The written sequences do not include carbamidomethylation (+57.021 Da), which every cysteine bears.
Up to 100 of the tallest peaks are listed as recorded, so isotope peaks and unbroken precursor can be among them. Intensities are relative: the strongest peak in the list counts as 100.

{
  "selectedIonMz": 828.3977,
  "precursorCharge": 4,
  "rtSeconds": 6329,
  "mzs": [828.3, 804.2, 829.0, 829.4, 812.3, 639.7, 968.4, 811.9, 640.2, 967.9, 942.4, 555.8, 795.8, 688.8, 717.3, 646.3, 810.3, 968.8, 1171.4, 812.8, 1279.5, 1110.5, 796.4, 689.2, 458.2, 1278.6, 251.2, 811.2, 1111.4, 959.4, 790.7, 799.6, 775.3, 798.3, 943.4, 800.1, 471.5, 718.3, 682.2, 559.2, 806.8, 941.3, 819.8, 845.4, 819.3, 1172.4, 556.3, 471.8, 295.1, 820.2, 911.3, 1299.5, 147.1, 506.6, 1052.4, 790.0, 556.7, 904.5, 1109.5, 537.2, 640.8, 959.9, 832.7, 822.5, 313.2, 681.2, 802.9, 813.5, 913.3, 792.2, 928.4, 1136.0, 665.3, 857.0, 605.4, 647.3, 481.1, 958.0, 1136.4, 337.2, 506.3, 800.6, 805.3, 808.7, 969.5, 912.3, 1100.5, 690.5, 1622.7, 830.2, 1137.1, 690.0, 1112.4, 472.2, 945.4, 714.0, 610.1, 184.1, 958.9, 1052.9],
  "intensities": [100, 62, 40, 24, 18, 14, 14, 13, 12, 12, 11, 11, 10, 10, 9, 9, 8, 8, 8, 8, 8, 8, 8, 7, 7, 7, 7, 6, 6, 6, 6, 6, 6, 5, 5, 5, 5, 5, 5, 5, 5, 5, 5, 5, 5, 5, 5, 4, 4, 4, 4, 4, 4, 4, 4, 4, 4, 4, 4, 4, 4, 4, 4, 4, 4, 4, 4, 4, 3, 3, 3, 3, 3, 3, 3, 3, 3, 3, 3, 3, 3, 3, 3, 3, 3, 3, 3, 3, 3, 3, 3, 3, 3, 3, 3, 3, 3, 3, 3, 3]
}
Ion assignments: b2 at 251.2, y4 at 458.2, b4 at 481.1, y10-98^2+ at 506.3, y5 at 559.2, b5 at 610.1, y13-98^2+ or b17-18^3+ at 639.7, y6 at 646.3, y6 isotope at 647.3, b6 at 681.2, y13^2+ at 688.8, y7 at 717.3, y7 isotope at 718.3, y15^2+ at 796.4, prec-98^4+ at 804.2, b14^2+ at 811.9, b7 at 812.3, y8 at 845.4, a8 at 913.3, b8 at 941.3, y9 at 942.4, y9 isotope at 943.4, b17^2+ at 968.4, y10 at 1109.5, y11-98 at 1110.5, y11-98 isotope at 1111.4, b21-98^2+ at 1136.0, b10 at 1171.4, b10 isotope at 1172.4, y13-98 at 1278.6, y12 at 1279.5, b11 at 1299.5, b14 at 1622.7
Matches:
1. LHDDEAMETEKPLLPSQPAVS(ph)PQASTPVSR (secure)
Chemical formula: C138H225N38O52PS | Precursor mass error: +0.9 ppm | Bond coverage: 19 of 29 | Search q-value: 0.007 | Observed mass: 3309.562 Da

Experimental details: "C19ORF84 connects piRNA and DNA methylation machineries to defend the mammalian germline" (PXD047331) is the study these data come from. Taxonomy: Mus musculus. Digested with trypsin. Run on Orbitrap Fusion Lumos, fragmented with HCD. The fragment scans are low resolution (about ±0.5 m/z).